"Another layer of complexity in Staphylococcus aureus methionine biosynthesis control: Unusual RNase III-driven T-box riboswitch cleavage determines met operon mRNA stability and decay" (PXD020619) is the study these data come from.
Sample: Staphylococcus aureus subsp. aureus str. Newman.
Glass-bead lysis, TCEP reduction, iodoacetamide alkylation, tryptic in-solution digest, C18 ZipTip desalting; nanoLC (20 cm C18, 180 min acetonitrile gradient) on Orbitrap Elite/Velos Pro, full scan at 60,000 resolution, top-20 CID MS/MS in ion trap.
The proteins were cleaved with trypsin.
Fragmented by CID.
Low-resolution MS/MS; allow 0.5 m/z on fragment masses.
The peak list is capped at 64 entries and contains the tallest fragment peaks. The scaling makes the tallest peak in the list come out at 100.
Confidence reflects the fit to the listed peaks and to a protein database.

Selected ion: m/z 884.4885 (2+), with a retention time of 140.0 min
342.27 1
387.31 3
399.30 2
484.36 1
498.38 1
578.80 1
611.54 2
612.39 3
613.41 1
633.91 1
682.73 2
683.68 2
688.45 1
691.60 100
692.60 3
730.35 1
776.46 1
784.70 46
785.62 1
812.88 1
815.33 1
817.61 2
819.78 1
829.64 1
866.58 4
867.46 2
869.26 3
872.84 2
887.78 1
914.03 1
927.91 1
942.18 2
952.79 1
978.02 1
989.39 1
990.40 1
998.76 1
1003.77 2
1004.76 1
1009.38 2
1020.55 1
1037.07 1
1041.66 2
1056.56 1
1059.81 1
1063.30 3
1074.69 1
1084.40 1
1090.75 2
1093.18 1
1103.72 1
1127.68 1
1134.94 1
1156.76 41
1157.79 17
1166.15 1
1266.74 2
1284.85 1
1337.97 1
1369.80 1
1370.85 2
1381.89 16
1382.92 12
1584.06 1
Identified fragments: 387.31 -> b3 | 399.30 -> y3 | 611.54 -> y5 | 612.39 -> b5 | 613.41 -> b5 isotope | 691.60 -> y12++ | 784.70 -> y13++ | 1156.76 -> y10 | 1157.79 -> y10 isotope | 1381.89 -> y12 | 1382.92 -> y12 isotope
Proposed sequence: SLWPQPGDYLLVTLR[Label:13C(6)15N(4)]
Match probability: 0.99
Molecular formula: C77[13C]6H128N16[15N]4O22
Calculated monoisotopic mass: 1766.9595 Da
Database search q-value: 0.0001
Protein match: Conserved virulence factor B (NWMN_1302, A0A0H3K8K6)
Precursor neutral mass: 1766.962 Da